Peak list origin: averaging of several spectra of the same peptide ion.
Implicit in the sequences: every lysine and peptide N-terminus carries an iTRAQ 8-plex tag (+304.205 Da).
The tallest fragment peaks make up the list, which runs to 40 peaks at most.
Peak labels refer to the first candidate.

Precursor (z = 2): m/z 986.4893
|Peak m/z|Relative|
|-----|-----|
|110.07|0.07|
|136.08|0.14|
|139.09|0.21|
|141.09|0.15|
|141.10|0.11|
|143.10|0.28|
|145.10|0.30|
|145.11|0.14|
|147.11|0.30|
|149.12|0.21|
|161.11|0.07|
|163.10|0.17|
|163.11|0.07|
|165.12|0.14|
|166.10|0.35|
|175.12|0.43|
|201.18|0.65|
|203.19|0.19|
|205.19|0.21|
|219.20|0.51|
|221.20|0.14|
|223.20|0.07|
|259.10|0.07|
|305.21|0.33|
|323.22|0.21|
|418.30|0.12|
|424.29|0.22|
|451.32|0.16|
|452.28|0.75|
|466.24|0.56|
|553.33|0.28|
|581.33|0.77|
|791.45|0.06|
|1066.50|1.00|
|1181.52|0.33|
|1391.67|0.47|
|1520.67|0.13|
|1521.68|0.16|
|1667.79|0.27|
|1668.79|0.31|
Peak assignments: y1 at 175.12, y3 at 466.24, y9 at 1066.50, y10 at 1181.52, y13 at 1520.67, b1 at 452.28, b2 at 581.33, b4 at 791.45, b10 at 1391.67, a1 at 424.29, a2 at 553.33, imm. Y at 136.08, cleaved tag at 305.21, y13 iso1 at 1521.68
Possible sequences:
- FEPLN[+0.9840]ATANQDYQR [95%]
Modified residues: deamidation on N5; Monoisotopic mass: 1970.9641 Da; Explained intensity: 51%; Bonds covered: 7 of 13; Protein match: Endolytic peptidoglycan transglycosylase RlpA (rlpA, P10100); Protein's organism: Escherichia coli; Residues whose order the peaks leave open: P3-L4, A6-Q10, Y12-Q13

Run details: The specimen is from Escherichia coli. Fragmentation was done with HCD.